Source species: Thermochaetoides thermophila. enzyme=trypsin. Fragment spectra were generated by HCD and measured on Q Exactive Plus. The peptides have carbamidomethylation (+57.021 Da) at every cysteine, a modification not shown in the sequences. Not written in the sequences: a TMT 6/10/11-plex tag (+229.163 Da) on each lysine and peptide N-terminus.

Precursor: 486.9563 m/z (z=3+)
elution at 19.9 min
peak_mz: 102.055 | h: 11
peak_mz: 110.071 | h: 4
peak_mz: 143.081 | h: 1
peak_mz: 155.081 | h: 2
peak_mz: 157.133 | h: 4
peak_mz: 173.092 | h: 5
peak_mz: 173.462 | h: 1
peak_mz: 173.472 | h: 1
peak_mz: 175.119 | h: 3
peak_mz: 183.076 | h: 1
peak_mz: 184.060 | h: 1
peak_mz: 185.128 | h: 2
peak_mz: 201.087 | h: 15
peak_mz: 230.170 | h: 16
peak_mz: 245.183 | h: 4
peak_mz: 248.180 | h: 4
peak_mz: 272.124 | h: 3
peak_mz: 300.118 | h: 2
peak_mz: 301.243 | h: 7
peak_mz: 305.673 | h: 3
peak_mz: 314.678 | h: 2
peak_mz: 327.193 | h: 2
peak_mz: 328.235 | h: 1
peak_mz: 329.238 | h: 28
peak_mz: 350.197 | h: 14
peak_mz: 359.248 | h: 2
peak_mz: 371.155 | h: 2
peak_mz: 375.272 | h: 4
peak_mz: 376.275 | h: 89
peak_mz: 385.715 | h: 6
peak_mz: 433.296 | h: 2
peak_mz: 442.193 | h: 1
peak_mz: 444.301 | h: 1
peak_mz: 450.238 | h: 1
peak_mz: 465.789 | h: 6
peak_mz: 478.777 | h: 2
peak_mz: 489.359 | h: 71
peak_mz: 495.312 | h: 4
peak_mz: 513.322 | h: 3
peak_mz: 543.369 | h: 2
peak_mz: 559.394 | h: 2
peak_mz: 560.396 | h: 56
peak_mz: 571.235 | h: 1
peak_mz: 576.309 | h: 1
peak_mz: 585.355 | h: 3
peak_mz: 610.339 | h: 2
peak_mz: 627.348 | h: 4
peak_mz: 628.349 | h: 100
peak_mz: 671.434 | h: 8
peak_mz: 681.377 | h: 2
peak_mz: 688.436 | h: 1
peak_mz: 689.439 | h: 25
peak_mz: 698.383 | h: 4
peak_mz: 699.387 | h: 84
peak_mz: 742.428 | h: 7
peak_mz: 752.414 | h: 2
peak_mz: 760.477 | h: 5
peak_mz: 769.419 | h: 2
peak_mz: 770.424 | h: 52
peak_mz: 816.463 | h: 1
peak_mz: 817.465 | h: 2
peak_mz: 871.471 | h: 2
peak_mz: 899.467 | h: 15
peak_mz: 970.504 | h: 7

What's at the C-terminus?
Lysine (K)

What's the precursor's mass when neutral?
(m/z − 1.00728) × 3 = 1457.847 Da.

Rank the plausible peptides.
VPSDAAEALK, 99%

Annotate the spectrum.
102.055 (imm E), 143.081 (internal AA), 157.133 (internal AL-28), 173.092 (internal AE-28), 183.076 (internal AE-18), 185.128 (internal AL), 201.087 (internal AE), 230.170 (tag ion), 245.183 (y2(2+)), 272.124 (internal AAE), 300.118 (internal PSD), 301.243 (a1), 329.238 (b1), 359.248 (y1-17), 371.155 (internal PSDA), 376.275 (y1), 442.193 (internal PSDAA), 489.359 (y2), 495.312 (b3-18), 513.322 (b3), 543.369 (y3-17), 560.396 (y3), 571.235 (internal PSDAAE), 610.339 (b4-18), 628.349 (b4), 671.434 (y4-18), 681.377 (b5-18), 689.439 (y4), 699.387 (b5), 742.428 (a6), 752.414 (b6-18), 760.477 (y5), 770.424 (b6), 871.471 (a7), 899.467 (b7), 970.504 (b8)

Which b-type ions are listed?
b1, b3, b4, b5, b6, b7 and b8.

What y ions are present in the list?
y1, y2, y3, y4 and y5.

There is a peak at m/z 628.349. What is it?
The m/z 628.349 peak is b4, meaning the first 4 residues (VPSD), charge 1+.

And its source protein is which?
Rab GDP dissociation inhibitor (CTHT_0029670, G0S8F2, Chaetomium thermophilum), residues 129 to 138.